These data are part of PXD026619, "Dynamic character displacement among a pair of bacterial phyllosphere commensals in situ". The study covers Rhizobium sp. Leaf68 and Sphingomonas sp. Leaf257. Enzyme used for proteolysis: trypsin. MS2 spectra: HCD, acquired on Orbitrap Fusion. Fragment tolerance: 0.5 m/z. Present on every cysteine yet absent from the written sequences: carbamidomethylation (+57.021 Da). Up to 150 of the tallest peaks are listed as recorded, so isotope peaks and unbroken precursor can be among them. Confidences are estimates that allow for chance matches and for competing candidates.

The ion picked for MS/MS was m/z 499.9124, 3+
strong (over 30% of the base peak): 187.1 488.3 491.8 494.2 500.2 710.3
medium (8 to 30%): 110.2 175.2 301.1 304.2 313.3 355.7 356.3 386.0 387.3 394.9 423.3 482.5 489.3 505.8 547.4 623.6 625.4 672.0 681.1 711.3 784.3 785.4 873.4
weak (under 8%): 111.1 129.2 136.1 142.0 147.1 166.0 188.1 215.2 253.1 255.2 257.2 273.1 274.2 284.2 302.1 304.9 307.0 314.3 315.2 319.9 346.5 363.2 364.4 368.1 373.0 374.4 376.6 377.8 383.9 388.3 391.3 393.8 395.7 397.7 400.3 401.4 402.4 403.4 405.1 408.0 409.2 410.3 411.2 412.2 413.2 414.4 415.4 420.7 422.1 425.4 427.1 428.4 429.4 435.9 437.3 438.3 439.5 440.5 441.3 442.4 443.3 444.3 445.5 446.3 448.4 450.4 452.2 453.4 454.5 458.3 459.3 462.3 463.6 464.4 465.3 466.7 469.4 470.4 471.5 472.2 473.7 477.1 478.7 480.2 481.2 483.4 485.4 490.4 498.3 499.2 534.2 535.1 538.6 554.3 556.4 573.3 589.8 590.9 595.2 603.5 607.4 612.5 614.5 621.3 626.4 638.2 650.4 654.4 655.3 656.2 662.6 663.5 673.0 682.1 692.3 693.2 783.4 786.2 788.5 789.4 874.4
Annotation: {"488.3": "y4", "494.2": "p-H2O^3", "710.3": "b6", "355.7": "b6^2", "394.9": "y6^2", "313.3": "y5^2", "175.2": "y1", "711.3": "b6+i", "387.3": "y3", "681.1": "y11^2", "489.3": "y4+i", "873.4": "b7", "623.6": "y10^2", "547.4": "b9-H2O^2", "505.8": "b8^2", "625.4": "y5", "672.0": "y11-H2O^2", "437.3": "b7^2", "136.1": "immonium Y", "874.4": "b7+i", "556.4": "b9^2", "788.5": "y6", "253.1": "b2", "388.3": "y3+i", "626.4": "y5+i", "274.2": "y2", "789.4": "y6+i"}
Leading candidate: HDREGDYHTLVR
Match probability: 0.99
Close rivals: nothing close
Chemical formula: C63H96N22O21; Precursor error: +2.2 ppm; Share of listed intensity explained: 40%; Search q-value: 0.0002